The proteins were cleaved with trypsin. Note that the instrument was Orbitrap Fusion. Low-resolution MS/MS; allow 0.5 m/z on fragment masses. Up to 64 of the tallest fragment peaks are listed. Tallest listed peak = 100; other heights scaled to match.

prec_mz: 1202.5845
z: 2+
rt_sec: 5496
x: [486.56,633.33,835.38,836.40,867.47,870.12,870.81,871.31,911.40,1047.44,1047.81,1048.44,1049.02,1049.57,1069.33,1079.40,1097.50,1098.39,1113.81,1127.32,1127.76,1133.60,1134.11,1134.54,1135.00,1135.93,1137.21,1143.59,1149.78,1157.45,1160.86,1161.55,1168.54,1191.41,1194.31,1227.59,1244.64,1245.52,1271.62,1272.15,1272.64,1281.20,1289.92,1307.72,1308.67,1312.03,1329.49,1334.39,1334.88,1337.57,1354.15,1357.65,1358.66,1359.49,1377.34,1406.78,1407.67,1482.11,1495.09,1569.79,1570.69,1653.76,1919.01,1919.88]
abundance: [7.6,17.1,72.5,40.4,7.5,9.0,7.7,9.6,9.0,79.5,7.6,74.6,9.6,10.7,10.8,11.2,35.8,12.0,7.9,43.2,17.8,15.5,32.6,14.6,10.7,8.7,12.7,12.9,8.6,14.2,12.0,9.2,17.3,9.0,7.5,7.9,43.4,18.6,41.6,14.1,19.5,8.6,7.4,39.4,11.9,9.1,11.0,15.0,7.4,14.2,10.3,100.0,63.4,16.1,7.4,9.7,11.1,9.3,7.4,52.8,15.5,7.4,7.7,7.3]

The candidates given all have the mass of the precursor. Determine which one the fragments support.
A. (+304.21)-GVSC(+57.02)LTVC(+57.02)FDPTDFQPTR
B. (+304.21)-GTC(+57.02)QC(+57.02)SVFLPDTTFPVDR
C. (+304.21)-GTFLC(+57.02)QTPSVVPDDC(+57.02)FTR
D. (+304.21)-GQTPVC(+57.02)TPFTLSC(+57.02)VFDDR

The answer is (+304.21)-GTC(+57.02)QC(+57.02)SVFLPDTTFPVDR, option B. Looking at matched b and y ions, we get 0 for A, 14 for B, 1 for C and 1 for D.

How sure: secure
Annotation:
ion	m/z
b9	1357.65
y9	1047.44
y7	835.38
b9 iso1	1358.66
b11	1569.79
b8	1244.64
y7 iso1	836.40
y11	1307.72
b7	1097.50
b8 iso1	1245.52
y5	633.33
b11 iso1	1570.69
y10-17	1143.59
b7 iso1	1098.39
y11 iso1	1308.67
b7-18	1079.40
y12	1406.78
b5	911.40
b8-17	1227.59
b14	1919.01
y4	486.56
b14 iso1	1919.88